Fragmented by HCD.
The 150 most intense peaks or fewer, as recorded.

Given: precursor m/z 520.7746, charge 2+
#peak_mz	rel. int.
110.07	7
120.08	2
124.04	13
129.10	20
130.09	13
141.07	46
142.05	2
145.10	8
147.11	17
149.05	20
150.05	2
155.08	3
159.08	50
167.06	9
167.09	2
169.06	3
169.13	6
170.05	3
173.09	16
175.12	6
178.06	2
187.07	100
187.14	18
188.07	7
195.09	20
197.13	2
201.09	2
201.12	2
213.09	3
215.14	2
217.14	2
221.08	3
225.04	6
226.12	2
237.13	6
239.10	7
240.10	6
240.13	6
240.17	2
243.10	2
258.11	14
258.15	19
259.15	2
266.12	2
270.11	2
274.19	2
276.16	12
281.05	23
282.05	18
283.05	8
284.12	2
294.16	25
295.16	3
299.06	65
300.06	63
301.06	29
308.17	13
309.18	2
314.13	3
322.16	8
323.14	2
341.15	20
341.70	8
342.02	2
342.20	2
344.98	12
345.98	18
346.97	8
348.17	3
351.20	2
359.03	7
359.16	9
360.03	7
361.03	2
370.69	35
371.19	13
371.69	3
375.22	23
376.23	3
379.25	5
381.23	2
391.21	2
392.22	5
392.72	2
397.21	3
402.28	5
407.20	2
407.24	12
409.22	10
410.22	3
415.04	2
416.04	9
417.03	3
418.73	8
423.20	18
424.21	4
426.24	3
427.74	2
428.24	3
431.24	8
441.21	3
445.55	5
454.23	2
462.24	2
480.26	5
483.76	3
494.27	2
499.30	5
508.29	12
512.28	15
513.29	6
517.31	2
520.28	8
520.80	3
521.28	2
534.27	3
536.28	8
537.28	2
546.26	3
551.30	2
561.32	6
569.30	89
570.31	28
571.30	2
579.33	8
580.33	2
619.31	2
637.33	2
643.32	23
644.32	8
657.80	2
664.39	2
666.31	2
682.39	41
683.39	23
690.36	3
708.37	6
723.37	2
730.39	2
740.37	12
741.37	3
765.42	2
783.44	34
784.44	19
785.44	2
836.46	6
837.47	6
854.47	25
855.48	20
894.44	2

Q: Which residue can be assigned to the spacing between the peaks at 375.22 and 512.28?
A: The two peaks differ by 137.06; this matches histidine (H), residue mass 137.06.

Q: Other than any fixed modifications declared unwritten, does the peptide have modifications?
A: No modification to report.

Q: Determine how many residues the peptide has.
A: It contains 10 residues.

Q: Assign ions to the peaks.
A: 147.11 y1, 276.16 y2, 375.22 y3, 512.28 y4, 569.30 y5, 682.39 y6, 341.70 y6²⁺, 783.44 y7, 392.22 y7²⁺, 854.47 y8, 427.74 y8²⁺, 187.07 b2, 258.11 b3, 359.16 b4, 894.44 b9, 129.10 y1-H2O, 130.09 y1-NH3, 258.15 y2-H2O, 494.27 y4-H2O, 551.30 y5-H2O, 664.39 y6-H2O, 765.42 y7-H2O, 836.46 y8-H2O, 418.73 y8-H2O²⁺, 169.06 b2-H2O, 341.15 b4-H2O, 454.23 b5-H2O, 159.08 a2, 145.10 AT-CO internal, 155.08 AT-H2O internal, 167.09 GH-CO internal, 173.09 AT internal, 187.14 TI-CO internal, 195.09 GH internal, 197.13 TI-H2O internal, 201.09 EA internal, 215.14 TI internal, 237.13 HV internal, 294.16 GHV internal, 308.17 IGH internal, 407.24 IGHV internal, 409.22 TIGH internal, 423.20 GHVE internal, 110.07 imm H, 188.07 b2+i, 259.15 y2-H2O+i, 295.16 GHV internal+i, 309.18 IGH internal+i, 342.20 y6²⁺+i, 376.23 y3+i, 392.72 y7²⁺+i, 424.21 GHVE internal+i, 513.29 y4+i, 570.31 y5+i, 683.39 y6+i, 784.44 y7+i, 837.47 y8-H2O+i, 855.48 y8+i

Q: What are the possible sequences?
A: GEATIGHVEK
Confidence: 99%

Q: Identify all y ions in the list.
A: y1, y2, y3, y4, y5, y6, y7 and y8.